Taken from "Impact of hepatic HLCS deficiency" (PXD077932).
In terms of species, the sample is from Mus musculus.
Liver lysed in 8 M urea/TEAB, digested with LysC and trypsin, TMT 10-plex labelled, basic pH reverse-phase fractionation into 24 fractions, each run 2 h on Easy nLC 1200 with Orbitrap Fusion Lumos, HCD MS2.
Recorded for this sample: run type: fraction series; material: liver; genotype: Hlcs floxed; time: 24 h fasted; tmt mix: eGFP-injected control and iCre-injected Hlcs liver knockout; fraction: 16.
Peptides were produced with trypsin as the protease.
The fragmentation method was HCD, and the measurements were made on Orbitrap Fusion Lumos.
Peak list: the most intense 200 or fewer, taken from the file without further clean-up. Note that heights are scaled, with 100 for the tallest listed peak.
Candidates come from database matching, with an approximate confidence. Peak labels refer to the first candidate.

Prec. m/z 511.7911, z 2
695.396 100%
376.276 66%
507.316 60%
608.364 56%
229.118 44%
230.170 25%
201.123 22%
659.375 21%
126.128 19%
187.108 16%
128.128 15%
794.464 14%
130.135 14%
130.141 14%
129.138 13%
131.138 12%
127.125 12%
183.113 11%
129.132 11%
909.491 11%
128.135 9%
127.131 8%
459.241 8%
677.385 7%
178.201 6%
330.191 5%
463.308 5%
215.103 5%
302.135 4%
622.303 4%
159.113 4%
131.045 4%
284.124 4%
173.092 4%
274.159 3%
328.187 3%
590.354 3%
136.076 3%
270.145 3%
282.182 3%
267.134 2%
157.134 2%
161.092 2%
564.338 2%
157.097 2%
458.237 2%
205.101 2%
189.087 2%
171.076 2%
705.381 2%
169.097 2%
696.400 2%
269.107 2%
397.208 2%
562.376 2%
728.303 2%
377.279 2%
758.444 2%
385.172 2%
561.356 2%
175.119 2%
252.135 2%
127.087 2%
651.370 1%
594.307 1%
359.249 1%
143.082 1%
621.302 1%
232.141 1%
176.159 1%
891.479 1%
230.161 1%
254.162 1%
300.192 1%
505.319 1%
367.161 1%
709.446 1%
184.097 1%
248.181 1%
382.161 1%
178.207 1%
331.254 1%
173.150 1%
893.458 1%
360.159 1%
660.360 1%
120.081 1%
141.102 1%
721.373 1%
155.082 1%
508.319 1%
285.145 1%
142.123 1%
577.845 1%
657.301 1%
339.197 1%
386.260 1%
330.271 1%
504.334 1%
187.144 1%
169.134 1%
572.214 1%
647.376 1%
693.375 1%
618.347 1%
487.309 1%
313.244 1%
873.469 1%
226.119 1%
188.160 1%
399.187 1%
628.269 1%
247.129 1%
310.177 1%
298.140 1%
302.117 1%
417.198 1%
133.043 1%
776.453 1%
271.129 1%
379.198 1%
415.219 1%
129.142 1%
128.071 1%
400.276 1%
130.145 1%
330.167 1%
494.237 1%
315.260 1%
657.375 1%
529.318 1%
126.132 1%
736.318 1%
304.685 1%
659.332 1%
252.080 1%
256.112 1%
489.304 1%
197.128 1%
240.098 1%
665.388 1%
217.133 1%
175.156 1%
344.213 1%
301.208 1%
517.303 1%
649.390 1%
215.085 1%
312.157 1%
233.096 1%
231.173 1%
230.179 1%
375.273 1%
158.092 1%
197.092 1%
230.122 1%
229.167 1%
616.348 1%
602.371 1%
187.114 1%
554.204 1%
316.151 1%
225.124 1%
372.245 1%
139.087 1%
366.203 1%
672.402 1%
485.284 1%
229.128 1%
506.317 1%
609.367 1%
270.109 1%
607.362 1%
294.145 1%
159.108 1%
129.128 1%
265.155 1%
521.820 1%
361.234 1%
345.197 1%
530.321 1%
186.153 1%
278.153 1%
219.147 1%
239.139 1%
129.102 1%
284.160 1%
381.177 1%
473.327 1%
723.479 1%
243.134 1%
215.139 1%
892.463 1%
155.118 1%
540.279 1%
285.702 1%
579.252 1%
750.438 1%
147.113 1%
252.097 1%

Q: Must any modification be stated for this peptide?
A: Yes, this peptide has a TMT 6/10/11-plex tag on K7.

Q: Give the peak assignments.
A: 376.276 is y1, 507.316 is y2, 608.364 is y3, 695.396 is y4, 794.464 is y5, 909.491 is y6, 229.118 is b2, 328.187 is b3, 415.219 is b4, 359.249 is y1-NH3, 489.304 is y2-H2O, 590.354 is y3-H2O, 677.385 is y4-H2O, 339.197 is y4-H2O^2+, 776.453 is y5-H2O, 891.479 is y6-H2O, 892.463 is y6-NH3, 310.177 is b3-H2O, 397.208 is b4-H2O, 201.123 is a2, 300.192 is a3, 159.113 is VS-CO internal, 161.092 is ST-CO internal, 169.097 is VS-H2O internal, 171.076 is ST-H2O internal, 187.108 is VS internal, 189.087 is ST internal, 205.101 is TM-CO internal, 215.085 is TM-H2O internal, 215.103 is DV internal, 233.096 is TM internal, 284.124 is DVS-H2O internal, 302.135 is DVS internal, 230.170 is cleaved tag, 126.128 is reporter, 126.132 is reporter, 127.125 is reporter, 127.131 is reporter, 128.128 is reporter, 128.135 is reporter, 129.128 is reporter, 129.132 is reporter, 129.138 is reporter, 129.142 is reporter, 130.135 is reporter, 130.141 is reporter, 130.145 is reporter, 131.138 is reporter, 230.122 is b2 iso1, 231.173 is cleaved tag iso1, 377.279 is y1 iso1, 508.319 is y2 iso1, 609.367 is y3 iso1, 696.400 is y4 iso1

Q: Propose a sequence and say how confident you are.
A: LDVSTMK[TMT6plex]
Est. probability: 0.99
Next best: n/a

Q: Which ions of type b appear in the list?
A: b2, b3 and b4.